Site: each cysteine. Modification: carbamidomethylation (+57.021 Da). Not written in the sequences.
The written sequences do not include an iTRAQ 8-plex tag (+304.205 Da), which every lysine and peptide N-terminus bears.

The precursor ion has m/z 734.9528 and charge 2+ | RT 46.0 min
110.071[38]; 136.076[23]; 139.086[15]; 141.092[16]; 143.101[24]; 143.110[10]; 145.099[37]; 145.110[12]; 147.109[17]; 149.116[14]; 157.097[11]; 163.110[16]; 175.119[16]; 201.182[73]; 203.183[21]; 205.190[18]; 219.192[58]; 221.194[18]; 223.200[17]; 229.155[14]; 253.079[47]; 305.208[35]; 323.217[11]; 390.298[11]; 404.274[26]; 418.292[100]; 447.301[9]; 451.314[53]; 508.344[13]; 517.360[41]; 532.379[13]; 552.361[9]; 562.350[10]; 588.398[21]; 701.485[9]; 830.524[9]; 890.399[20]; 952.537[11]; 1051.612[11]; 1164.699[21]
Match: LVALEMGK - 0.99
Calculated monoisotopic mass: 1467.8944 Da
Mass error: -2.3 ppm
Bond coverage: 7 of 7
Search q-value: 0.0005
Organism: Penaeus vannamei
Precursor neutral mass: 1467.891 Da
Interpreted peaks:
tag ion	305.208
a1	390.298
b1	418.292
y1	451.314
y2	508.344
b2	517.360
b3	588.398
b4	701.485
b5	830.524
y6	952.537
y7	1051.612

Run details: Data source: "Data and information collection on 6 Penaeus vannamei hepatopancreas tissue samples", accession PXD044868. The origin of the sample is Penaeus vannamei. Recorded for this sample: material: hepatopancreas; treatment: white spot syndrome virus infection; time: 12 h post infection. Proteolysis: trypsin. The instrument in this experiment was Q Exactive HF.